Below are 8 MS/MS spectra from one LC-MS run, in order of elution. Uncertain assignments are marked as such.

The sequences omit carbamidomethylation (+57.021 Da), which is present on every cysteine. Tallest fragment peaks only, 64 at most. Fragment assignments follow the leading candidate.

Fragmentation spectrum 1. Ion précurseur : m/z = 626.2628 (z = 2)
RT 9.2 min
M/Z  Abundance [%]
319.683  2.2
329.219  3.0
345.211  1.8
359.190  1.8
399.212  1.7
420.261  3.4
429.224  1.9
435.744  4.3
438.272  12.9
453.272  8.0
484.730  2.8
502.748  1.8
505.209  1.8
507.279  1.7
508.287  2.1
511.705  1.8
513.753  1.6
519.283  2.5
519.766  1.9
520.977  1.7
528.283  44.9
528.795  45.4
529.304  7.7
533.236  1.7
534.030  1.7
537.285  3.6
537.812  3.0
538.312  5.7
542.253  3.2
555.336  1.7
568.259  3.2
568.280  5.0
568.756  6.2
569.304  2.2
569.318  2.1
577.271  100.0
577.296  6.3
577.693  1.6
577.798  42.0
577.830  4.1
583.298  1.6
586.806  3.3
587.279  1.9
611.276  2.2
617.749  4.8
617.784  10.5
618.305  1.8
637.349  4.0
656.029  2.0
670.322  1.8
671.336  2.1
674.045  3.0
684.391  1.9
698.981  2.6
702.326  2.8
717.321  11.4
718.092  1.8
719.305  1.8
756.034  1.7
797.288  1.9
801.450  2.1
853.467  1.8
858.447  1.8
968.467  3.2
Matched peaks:
583.298 → y4+
670.322 → y5+
329.219 → y3-H3PO4+
801.450 → y7-H3PO4+
968.467 → y8-H3PO4+
484.730 → y8-H3PO4++
577.271 → parent-H3PO4++
617.749 → parent-NH3++
Leading candidate: ANS[+79.9663]TQSRLS[+79.9663]K (prob. 90%)
Mods: phosphorylation on S3 and phosphorylation on S9 | Stretches of unproven order: A1-Q5, R7-K10

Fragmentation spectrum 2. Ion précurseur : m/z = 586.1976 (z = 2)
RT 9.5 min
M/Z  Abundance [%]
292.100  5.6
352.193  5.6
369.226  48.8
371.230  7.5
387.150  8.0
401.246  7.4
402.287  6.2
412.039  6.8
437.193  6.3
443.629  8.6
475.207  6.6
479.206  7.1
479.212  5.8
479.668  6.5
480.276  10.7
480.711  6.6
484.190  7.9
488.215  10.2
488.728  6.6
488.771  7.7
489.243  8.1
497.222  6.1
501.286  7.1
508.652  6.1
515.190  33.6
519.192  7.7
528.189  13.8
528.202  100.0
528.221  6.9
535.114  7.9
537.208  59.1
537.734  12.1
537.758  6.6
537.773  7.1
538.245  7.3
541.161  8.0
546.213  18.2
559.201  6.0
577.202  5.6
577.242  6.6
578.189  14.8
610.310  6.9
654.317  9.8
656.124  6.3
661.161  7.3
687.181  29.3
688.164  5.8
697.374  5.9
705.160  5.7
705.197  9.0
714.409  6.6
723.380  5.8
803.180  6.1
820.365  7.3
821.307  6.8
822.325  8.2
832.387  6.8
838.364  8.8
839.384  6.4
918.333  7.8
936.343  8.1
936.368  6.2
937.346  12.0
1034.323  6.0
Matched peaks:
369.226 → y3+
1034.323 → y8+
535.114 → b4+
803.180 → b6+
352.193 → y3-NH3+
519.192 → y4-NH3+
654.317 → y6-H3PO4+
821.307 → y7-H3PO4+
936.343 → y8-H3PO4+
508.652 → y8-H2O++
705.197 → b6-H3PO4+
537.208 → parent-H3PO4++
Leading candidate: HDS[+79.9663]DTS[+79.9663]PPR (prob. 90%); or HDS[+79.9663]DT[+79.9663]SPPR (prob. 5%)
The doubt is over which residue is modified.
Mods: phosphorylation on S3 and phosphorylation on S6 | Stretches of unproven order: D2-D4, T5-S6, P7-R9

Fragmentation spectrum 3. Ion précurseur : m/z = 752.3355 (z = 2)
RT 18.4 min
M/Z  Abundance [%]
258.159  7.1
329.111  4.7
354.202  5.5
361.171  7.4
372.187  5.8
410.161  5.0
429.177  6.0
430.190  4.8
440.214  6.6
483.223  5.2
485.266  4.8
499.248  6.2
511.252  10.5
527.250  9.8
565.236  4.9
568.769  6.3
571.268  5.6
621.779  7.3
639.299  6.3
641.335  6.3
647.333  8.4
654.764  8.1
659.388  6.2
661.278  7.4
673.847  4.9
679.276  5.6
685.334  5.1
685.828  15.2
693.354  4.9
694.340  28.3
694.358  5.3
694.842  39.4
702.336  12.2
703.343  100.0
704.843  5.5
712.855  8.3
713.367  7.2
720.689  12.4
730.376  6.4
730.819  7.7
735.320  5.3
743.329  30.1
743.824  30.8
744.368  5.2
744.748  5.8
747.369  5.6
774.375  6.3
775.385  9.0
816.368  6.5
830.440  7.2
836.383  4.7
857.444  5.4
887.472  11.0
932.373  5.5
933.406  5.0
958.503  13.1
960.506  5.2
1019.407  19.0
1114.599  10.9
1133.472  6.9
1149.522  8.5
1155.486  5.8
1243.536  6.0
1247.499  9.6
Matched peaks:
565.236 → y5+
1019.407 → y9+
1247.499 → y11+
372.187 → b3+
485.266 → b4+
1155.486 → b10+
679.276 → b12++
1149.522 → y11-H3PO4+
639.299 → y12-H3PO4++
641.335 → b6-H3PO4+
703.343 → parent-H3PO4++
743.329 → parent-H2O++
743.824 → parent-NH3++
Leading candidate: KQDLS[+79.9663]SSLTDDSK (prob. 45%); or KQDLSS[+79.9663]SLTDDSK (prob. 30%); or KQDLSSS[+79.9663]LTDDSK (prob. 20%)
The doubt is over which residue is modified.

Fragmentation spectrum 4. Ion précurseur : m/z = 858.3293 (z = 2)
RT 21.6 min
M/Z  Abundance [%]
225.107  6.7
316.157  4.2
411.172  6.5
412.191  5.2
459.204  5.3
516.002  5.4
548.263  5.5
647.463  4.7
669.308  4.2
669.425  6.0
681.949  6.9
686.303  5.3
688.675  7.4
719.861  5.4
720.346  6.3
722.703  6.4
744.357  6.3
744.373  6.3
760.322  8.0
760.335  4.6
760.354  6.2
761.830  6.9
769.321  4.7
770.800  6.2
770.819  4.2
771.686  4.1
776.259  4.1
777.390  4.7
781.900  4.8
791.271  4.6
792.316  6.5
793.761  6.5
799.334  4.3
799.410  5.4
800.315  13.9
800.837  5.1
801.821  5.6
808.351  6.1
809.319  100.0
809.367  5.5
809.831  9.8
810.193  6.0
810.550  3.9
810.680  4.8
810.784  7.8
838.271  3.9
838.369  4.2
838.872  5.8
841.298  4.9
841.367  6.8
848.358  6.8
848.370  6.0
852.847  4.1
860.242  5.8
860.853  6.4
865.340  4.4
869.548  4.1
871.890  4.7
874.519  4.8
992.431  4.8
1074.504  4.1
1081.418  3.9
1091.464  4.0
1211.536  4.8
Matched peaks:
720.346 → y6+
776.259 → b13-H2O++
Leading candidate: S[+79.9663]HWDDSTSDSELEK (prob. 20%); or SHWDDSTS[+79.9663]DSELEK (prob. 15%); or SHWDDS[+79.9663]TSDSELEK (prob. 10%); or SHWDDSTSDS[+79.9663]ELEK (prob. 5%)
The doubt is over which residue is modified.

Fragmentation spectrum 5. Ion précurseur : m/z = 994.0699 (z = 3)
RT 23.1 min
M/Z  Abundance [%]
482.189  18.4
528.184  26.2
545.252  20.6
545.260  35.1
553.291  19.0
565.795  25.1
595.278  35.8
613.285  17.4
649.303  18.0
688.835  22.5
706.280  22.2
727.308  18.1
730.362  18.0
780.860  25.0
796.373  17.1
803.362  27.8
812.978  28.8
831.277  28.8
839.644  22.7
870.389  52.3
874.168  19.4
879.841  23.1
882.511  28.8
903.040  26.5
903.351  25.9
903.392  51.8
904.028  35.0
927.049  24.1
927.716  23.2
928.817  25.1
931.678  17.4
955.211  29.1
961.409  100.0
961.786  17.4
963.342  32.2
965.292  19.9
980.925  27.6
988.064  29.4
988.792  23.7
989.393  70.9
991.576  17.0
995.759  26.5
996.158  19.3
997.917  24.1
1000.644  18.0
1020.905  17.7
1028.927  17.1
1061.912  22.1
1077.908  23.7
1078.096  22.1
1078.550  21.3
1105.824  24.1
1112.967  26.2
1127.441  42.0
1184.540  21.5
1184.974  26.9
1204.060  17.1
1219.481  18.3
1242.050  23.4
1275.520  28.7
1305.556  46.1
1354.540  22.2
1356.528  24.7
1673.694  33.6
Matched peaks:
545.260 → y5+
565.795 → y10++
1077.908 → y18++
1127.441 → y19++
903.040 → y23+++
613.285 → b6+
1028.927 → y18-H3PO4++
482.189 → b5-H2O+
595.278 → b6-H2O+
1275.520 → b23-H3PO4++
961.409 → parent-H3PO4+++
988.064 → parent-H2O+++
Leading candidate: DSAPELNVS[+79.9663]SS[+79.9663]ETEEDKEEAKPDGEK (prob. 15%); or DSAPELNVS[+79.9663]S[+79.9663]SETEEDKEEAKPDGEK (prob. 15%); or DSAPELNVSS[+79.9663]S[+79.9663]ETEEDKEEAKPDGEK (prob. 10%); or DSAPELNVS[+79.9663]SSET[+79.9663]EEDKEEAKPDGEK (prob. 10%)
The doubt is over which residue is modified.

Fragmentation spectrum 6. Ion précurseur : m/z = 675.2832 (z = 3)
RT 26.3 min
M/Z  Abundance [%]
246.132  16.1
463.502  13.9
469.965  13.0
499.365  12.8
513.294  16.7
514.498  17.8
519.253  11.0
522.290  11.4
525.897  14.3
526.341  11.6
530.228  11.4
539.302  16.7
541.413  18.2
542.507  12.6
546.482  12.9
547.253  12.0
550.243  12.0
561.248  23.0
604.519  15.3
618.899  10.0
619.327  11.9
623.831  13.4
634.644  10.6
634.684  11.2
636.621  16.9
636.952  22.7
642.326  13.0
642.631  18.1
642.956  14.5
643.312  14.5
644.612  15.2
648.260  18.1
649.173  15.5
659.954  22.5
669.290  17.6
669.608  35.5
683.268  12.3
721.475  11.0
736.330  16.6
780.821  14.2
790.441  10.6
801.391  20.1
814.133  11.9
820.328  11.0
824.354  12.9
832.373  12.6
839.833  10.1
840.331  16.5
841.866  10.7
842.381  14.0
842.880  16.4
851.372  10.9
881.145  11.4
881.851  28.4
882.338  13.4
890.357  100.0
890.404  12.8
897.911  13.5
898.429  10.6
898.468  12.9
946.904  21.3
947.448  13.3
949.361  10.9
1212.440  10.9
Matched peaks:
550.243 → y4+
839.833 → y14++
890.357 → y15++
946.904 → y16++
547.253 → b5+
881.851 → y15-NH3++
897.911 → y16-H3PO4++
530.228 → b5-NH3+
642.326 → b6-H2O+
643.312 → b6-NH3+
669.608 → parent-NH3+++
840.331 → y14++ iso1
Leading candidate: MITNSLNHDS[+79.9663]PPST[+79.9663]PPR (prob. 75%); or MITNSLNHDS[+79.9663]PPS[+79.9663]TPPR (prob. 10%)
The doubt is over which residue is modified.

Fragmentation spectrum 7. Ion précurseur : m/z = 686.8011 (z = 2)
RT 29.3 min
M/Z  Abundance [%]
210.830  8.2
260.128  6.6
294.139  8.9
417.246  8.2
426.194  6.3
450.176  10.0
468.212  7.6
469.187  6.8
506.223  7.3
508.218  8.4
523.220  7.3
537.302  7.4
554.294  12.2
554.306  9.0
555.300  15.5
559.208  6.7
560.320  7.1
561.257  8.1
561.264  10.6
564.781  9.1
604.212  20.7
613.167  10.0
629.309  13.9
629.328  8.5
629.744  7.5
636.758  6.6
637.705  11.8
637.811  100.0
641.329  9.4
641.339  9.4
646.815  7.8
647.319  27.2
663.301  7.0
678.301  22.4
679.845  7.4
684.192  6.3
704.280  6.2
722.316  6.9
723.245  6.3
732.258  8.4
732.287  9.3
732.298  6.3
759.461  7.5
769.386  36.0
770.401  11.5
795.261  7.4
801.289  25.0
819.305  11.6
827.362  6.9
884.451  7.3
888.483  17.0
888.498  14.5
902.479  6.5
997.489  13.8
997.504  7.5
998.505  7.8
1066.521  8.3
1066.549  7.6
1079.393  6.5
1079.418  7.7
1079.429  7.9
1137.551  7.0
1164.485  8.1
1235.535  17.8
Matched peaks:
554.294 → y4+
641.329 → y5+
769.386 → y7+
997.504 → y9+
1164.485 → y10+
1235.535 → y11+
604.212 → b5+
732.258 → b7+
819.305 → b8+
1079.418 → b10+
1066.521 → y10-H3PO4+
1137.551 → y11-H3PO4+
801.289 → b8-H2O+
704.280 → a7+
637.811 → parent-H3PO4++
998.505 → y9+ iso1
Leading candidate: HAS[+79.9663]LDGASPYFK (prob. 99%)
Mods: phosphorylation on S3 | Stretches of unproven order: L4-D5, G6-A7, P9-Y10, F11-K12

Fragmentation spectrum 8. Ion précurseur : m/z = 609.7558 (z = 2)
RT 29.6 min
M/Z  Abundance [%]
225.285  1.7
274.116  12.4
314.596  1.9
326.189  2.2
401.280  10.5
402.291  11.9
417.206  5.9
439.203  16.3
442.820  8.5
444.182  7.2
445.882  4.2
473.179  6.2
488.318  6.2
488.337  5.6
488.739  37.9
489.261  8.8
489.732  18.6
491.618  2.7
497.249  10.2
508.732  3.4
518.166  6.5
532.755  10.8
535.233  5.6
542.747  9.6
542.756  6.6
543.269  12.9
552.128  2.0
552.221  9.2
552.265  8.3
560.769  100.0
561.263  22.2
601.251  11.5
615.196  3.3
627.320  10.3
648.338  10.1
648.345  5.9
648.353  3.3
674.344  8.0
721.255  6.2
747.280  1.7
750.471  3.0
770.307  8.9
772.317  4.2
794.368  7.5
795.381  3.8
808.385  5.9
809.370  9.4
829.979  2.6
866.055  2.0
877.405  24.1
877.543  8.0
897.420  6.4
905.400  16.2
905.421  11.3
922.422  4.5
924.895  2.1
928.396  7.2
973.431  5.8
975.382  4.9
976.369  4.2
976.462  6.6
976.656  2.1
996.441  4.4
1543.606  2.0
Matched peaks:
488.318 → y4+
648.353 → y5+
808.385 → y6+
975.382 → y7+
877.405 → y7-H3PO4+
439.203 → y7-H3PO4++
488.739 → y8-H3PO4++
473.179 → b5-H3PO4+
560.769 → parent-H3PO4++
Leading candidate: GSVS[+79.9663]CCSLLR (prob. 99%)
Mods: phosphorylation on S4 | Stretches of unproven order: G1-V3, S7-R10

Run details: The sample originates from Homo sapiens. Sample conditions: strain: HEK293T; material: cell lysate; extract: TiO2 phosphopeptide enrichment. Digested with trypsin.